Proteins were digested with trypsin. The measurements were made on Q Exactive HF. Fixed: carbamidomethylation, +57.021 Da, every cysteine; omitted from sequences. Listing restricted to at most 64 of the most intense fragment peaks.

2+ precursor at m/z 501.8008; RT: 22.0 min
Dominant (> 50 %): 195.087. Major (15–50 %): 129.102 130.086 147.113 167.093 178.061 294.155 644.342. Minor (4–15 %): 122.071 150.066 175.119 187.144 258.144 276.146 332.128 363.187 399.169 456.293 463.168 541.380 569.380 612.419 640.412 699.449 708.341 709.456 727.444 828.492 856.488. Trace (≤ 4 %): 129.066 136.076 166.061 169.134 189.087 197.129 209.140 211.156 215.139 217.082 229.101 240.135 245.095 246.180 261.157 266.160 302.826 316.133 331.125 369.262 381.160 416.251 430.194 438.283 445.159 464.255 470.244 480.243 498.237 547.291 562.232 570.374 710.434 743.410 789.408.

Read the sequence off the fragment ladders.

Precursor: m/z 501.8008; charge: 2+; neutral mass: 1001.587 Da.

The b ladder begins at 1.007 (a proton) and is read from the N-terminus:
b ion 369.262: +368.255 = a stretch of undetermined residues
b ion 456.293: +87.031 = S
b ion 569.380: +113.087 = L/I
b ion 640.412: +71.032 = A
b ion 727.444: +87.032 = S
b ion 856.488: +129.044 = E
Subtracting water and the last b ion from MH+: 128.10 = K

Sequence with mass gaps: <368.255>SLASEK. L = Leu or Ile.

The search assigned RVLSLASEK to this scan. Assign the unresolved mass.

The gap of 368.255 is RVL, calculated 368.254.
Calculated mass 1001.587 Da; observed 1001.587 Da.

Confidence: 0.99
Ion assignments: 129.102 [y1-H2O] | 130.086 [y1-NH3] | 147.113 [y1] | 258.144 [y2-H2O] | 363.187 [y3] | 369.262 [b3] | 438.283 [b4-H2O] | 456.293 [b4] | 541.380 [a5] | 569.380 [b5] | 612.419 [a6] | 640.412 [b6] | 699.449 [a7] | 727.444 [b7] | 828.492 [a8] | 856.488 [b8]